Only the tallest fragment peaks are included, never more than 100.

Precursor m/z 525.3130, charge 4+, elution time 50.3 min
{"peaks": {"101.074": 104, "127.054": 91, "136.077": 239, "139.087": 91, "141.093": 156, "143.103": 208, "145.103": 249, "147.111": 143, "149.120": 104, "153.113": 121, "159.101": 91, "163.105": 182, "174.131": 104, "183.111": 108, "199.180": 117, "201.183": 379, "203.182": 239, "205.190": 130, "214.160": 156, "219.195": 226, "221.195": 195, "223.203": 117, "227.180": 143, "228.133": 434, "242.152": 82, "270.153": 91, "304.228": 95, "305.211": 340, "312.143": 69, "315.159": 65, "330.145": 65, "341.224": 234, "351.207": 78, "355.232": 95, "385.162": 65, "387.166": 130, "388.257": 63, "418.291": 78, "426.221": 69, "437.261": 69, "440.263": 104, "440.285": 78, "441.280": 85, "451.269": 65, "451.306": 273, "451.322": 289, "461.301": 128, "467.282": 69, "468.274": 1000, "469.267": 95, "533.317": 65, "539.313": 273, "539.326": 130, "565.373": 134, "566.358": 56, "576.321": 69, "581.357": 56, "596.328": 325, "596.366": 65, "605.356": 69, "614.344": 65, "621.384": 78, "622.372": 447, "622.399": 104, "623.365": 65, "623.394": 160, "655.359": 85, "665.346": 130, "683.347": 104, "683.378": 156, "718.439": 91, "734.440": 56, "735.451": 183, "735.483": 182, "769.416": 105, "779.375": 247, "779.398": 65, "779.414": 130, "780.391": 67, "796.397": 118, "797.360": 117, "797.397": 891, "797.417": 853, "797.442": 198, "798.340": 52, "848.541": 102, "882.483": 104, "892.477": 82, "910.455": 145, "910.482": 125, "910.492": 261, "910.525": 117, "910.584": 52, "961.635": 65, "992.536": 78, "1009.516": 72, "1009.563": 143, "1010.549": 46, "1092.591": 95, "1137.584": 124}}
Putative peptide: [iTRAQ8plex]-YAGSNIVQLLIGNK[iTRAQ8plex] (prob. 99%)
PTMs: an iTRAQ 8-plex tag on the N-terminus and an iTRAQ 8-plex tag on K14 | Molecular formula: C81[13C]14H160N24[15N]2O26 | Calculated mass: 2097.2407 Da | Precursor mass error: -8.5 ppm
Ions assigned: y1 (451.322), y3 (622.372), y5 (848.541), y6 (961.635), b1 (468.274), b2 (539.313), b3 (596.328), b4 (683.378), b5 (797.417), b6 (910.492), b7 (1009.563), y3-NH3 (605.356), y4-NH3 (718.439), b4-H2O (665.346), b5-H2O (779.398), b5-NH3 (780.391), b6-H2O (892.477), b7-NH3 (992.536), a1 (440.285), a5 (769.416), internal QLL (355.232), Y immonium (136.077), whole tag (305.211)

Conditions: The sample material stems from Felis catus. Experimental condition: time: 7 days post-infection. Enzyme used for proteolysis: trypsin. Measured on TripleTOF 5600.